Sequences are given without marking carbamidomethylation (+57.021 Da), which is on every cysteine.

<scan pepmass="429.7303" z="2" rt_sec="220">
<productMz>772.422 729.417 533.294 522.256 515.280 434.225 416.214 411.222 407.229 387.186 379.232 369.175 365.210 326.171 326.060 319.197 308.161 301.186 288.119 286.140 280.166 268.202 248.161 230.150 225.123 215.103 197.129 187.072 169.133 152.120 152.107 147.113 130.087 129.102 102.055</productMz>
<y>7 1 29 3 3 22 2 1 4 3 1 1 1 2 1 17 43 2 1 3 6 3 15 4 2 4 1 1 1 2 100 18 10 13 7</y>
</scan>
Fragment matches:
  102.055 a1
  129.102 y1-H2O
  130.087 y1-NH3
  147.113 y1
  187.072 internal DA
  215.103 internal VD
  230.150 y2-H2O
  248.161 y2
  286.140 internal VDA
  288.119 internal DAT
  301.186 y3-H2O
  308.161 b2-H2O
  319.197 y3
  326.171 b2
  365.210 y6^2
  387.186 internal VDAT
  407.229 b3-H2O
  411.222 internal K[+68.0262]VD
  416.214 y4-H2O
  434.225 y4
  515.280 y5-H2O
  522.256 b4-H2O
  533.294 y5
  729.417 y6
Rank 1: EK[+68.0262]VDATK (prob. 99%)
Molecular formula: C37H63N9O14
Mass error: -4.0 ppm
Explained intensity: 63%
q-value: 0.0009
Measured neutral mass: 857.446 Da
Residues whose order the peaks leave open: none

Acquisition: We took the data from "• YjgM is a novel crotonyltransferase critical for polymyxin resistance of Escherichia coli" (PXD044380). The sample is from Escherichia coli. Recorded for this sample: material: whole-cell protein; genotype: wild type; extract: crotonyl-lysine peptide enrichment. Proteins were cut into peptides with trypsin. Which instrument and fragmentation? Q Exactive and HCD.